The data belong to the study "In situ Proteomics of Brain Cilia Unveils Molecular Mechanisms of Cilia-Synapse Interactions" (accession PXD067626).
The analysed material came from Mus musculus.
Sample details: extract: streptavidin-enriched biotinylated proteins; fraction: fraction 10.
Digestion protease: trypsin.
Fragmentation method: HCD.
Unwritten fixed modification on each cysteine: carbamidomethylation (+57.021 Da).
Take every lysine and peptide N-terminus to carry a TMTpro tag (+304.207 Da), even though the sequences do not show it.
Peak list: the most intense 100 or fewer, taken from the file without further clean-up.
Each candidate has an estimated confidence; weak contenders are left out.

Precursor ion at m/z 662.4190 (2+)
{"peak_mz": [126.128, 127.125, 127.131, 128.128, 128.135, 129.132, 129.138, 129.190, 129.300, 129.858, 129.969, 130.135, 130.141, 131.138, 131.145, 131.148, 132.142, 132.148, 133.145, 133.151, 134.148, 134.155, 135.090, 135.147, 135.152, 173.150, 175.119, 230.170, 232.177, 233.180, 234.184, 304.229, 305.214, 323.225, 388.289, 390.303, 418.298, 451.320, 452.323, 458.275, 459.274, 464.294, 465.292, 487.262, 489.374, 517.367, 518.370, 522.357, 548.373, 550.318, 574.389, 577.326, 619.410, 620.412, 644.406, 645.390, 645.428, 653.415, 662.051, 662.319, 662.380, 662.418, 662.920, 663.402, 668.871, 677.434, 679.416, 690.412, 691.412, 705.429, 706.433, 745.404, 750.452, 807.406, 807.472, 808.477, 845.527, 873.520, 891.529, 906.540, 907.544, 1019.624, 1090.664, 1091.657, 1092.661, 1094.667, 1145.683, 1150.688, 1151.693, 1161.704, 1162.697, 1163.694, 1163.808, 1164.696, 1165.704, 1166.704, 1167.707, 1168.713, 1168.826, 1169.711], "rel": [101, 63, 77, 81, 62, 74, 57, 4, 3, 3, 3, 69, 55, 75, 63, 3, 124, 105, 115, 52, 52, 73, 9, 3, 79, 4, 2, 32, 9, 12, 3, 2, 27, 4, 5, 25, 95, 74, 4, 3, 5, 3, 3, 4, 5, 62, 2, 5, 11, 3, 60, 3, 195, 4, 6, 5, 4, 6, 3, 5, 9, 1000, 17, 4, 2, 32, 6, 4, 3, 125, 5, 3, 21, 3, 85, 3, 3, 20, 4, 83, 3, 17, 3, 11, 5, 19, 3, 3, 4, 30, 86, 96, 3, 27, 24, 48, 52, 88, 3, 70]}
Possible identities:
#1 LVGMPAK - 99%
Modifications: only the fixed ones
Chemical formula: C48[13C]14H108N10[15N]4O14S
Precursor mass error: -0.5 ppm
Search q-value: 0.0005
Residues the ladder does not order: none
Annotated peaks:
662.418  parent(2+)
619.410  y3
705.429  b4
132.142  reporter ion
133.145  reporter ion
132.148  reporter ion
126.128  reporter ion
418.298  b1
807.472  y5
906.540  y6
128.128  reporter ion
135.152  reporter ion
127.131  reporter ion
131.138  reporter ion
129.132  reporter ion
451.320  y1
134.155  reporter ion
130.135  reporter ion
131.145  reporter ion
127.125  reporter ion
128.135  reporter ion
517.367  b2
574.389  b3
129.138  reporter ion
130.141  reporter ion
133.151  reporter ion
134.148  reporter ion
677.434  a4
305.214  tag ion
390.303  a1
750.452  y4
873.520  b6
662.920  parent(2+) 13C
653.415  parent-18(2+)
522.357  y2
489.374  a2
706.433  b4 13C
452.323  y1 13C
620.412  y3 13C
131.148  reporter ion
845.527  a6
135.147  reporter ion
907.544  y6 13C
808.477  y5 13C
518.370  b2 13C